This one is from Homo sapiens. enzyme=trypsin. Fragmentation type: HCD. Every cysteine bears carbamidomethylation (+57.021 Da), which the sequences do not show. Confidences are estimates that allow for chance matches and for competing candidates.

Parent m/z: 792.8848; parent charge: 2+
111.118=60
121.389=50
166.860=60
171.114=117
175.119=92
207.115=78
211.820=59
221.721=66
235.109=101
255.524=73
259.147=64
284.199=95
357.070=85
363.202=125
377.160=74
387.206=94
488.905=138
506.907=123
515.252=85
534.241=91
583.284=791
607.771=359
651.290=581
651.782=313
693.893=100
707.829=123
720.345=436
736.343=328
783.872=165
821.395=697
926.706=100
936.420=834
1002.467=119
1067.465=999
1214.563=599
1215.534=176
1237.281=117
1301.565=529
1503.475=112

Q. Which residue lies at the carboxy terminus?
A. Arginine, written R.

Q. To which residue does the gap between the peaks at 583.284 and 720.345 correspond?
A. A gap of 137.061 fits histidine (H), residue mass 137.059.

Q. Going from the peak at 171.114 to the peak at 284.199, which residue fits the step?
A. A difference of 113.085 is observed; it matches leucine or isoleucine (L/I), residue mass 113.084.

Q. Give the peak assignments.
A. 175.119 y1, 363.202 y3, 583.284 y5, 720.345 y6, 821.395 y7, 936.420 y8, 1067.465 y9, 534.241 y9++, 607.771 y10++, 1301.565 y11, 651.290 y11++, 707.829 y12++, 736.343 y13++, 171.114 b2, 284.199 b3, 1002.467 b9, 783.872 precursor-H2O++, 207.115 internal SF-CO, 235.109 internal SF

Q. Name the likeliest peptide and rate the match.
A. LGLSFMDTHGYSTR (very strong, 99%)

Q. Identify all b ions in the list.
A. b2, b3 and b9.